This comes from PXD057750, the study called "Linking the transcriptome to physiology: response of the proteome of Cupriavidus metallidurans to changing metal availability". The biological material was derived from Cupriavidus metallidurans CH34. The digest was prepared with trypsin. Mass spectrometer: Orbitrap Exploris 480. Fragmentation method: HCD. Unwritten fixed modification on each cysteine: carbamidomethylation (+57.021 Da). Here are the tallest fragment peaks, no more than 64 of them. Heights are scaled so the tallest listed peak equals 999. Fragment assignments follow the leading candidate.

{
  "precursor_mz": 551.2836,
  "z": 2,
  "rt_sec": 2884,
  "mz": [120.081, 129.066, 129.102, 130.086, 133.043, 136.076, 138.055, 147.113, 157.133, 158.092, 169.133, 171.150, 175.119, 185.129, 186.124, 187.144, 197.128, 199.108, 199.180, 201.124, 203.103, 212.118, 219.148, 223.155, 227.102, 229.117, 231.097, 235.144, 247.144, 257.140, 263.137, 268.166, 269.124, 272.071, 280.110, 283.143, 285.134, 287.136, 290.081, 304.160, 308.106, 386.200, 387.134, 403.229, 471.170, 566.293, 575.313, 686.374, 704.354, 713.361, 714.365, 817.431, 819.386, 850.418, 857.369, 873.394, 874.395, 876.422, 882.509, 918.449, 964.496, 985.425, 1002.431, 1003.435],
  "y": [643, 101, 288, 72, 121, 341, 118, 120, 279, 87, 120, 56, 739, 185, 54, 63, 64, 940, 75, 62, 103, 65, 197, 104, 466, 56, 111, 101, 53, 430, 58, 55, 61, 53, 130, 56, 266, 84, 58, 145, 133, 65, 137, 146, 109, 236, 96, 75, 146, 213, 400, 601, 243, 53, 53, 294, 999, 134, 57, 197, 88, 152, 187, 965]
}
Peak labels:
mz,ion
175.119,y1 +R
817.431,y7
964.496,y8 +F
285.134,b2 +HF
158.092,y1-NH3
257.140,a2
268.166,internal PVA
120.081,F immonium
Proposed sequence: HFPVANFNR - fairly confident
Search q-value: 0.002
Taxon: Cupriavidus metallidurans
Residues whose order the peaks leave open: P3-N8